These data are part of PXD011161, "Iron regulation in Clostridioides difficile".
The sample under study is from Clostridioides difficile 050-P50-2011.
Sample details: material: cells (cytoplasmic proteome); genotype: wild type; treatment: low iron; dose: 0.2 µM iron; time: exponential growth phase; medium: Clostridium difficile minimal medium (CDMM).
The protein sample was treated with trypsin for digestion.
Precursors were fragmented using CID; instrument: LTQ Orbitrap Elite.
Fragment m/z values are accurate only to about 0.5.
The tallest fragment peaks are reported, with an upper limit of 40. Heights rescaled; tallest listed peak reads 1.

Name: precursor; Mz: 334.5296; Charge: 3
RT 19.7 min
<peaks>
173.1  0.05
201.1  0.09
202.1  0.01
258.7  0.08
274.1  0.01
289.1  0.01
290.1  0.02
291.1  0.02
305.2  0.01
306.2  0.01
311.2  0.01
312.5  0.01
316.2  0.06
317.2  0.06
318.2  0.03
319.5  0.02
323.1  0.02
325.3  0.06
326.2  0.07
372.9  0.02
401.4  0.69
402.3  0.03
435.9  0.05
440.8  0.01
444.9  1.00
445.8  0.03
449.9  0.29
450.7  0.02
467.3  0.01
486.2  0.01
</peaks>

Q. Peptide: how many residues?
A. Peptide length = 9 residues.

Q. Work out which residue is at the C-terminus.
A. The residue is lysine (K).

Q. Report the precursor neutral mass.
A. Evaluating 3 × (m/z − 1.00728) gives 1000.567 Da.

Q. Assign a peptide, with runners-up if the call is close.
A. LSGVEVNRK
Conf.: secure, 98%
Other candidates: none in contention

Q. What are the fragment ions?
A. 201.1 -> b2, 258.7 -> y4 2+, 401.4 -> y7 2+, 444.9 -> y8 2+